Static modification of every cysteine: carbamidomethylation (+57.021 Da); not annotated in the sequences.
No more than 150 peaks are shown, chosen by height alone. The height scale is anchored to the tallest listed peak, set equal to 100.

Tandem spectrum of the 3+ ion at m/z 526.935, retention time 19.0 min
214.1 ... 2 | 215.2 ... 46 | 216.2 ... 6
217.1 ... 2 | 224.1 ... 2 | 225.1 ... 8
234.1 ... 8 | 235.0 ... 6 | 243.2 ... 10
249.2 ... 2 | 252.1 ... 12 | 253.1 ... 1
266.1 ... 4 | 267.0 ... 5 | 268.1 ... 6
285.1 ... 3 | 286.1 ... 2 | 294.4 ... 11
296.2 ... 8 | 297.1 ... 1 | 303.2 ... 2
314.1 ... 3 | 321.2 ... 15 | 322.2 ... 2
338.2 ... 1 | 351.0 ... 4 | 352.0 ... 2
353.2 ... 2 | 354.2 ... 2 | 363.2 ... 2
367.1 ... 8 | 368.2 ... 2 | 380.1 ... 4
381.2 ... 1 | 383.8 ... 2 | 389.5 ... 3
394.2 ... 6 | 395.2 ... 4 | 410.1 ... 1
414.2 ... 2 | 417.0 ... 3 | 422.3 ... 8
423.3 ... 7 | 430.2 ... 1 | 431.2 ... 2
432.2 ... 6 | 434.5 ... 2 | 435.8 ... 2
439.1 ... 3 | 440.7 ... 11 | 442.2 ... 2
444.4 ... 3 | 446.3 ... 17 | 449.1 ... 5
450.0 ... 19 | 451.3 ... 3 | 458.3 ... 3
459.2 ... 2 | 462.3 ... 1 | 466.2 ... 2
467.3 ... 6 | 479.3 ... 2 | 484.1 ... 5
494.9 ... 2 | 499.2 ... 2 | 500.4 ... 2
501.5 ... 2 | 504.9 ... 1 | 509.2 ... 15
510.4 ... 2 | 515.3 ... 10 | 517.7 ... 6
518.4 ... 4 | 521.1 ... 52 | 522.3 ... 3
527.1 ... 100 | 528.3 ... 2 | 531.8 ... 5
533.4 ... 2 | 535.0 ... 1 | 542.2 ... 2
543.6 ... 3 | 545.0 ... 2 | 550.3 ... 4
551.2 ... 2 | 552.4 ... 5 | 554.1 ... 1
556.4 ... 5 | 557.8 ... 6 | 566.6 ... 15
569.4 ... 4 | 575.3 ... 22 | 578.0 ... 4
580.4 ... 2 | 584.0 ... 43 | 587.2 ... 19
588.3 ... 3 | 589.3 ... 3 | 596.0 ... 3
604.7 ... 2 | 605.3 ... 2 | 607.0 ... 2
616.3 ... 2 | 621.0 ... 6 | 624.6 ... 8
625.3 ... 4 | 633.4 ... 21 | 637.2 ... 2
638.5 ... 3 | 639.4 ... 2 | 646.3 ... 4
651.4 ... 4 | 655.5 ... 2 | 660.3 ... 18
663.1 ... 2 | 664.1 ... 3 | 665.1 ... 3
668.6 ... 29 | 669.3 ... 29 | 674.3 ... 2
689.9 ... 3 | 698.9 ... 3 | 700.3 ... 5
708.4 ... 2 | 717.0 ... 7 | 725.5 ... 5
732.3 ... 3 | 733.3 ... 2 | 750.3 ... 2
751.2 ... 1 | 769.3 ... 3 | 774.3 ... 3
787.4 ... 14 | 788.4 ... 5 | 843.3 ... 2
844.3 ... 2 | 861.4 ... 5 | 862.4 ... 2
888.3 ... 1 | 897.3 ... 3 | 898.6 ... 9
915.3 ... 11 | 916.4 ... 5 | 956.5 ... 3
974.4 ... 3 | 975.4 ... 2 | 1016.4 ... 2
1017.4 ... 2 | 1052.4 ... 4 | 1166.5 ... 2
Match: ELAVNHQSLHESSK (confidence 0.99)
PTMs: none
Molecular formula: C66H107N21O24
Calculated monoisotopic mass: 1577.7798 Da
Intensity explained: 45%
Bonds covered: 12 of 13
Taxon: Bacillus subtilis
Measured neutral mass: 1577.783 Da
Assignments: 215.2 -> a2, 225.1 -> b2-18, 234.1 -> y2, 243.2 -> b2, 294.4 -> y5^2, 296.2 -> b3-18, 314.1 -> b3, 321.2 -> y3, 394.2 -> y7^2, 432.2 -> y4-18, 446.3 -> y12^3, 450.0 -> y4, 484.1 -> y13^3, 509.2 -> b5-18, 510.4 -> b5-18 M+1, 521.1 -> p-18^3, 556.4 -> b10-18^2, 584.0 -> y10^2, 587.2 -> y5, 588.3 -> y5 M+1, 621.0 -> b11-18^2, 633.4 -> y11^2, 660.3 -> y12-17^2 or y12-18^2, 668.6 -> y12^2, 700.3 -> y6, 725.5 -> y13^2, 787.4 -> y7, 788.4 -> y7 M+1, 861.4 -> b8-18, 862.4 -> b8-18 M+1, 915.3 -> y8, 916.4 -> y8 M+1, 1052.4 -> y9, 1166.5 -> y10

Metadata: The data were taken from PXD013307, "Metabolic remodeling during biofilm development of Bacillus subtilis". Biological source: Bacillus subtilis subsp. subtilis NCIB 3610 = ATCC 6051 = DSM 10. Recorded for this sample: strain: NCIB 3610; material: pellicle biofilm cells; time: 32 h. Digestion enzyme: trypsin. Fragmentation type: HCD. The fragment scans are low resolution (about ±0.5 m/z).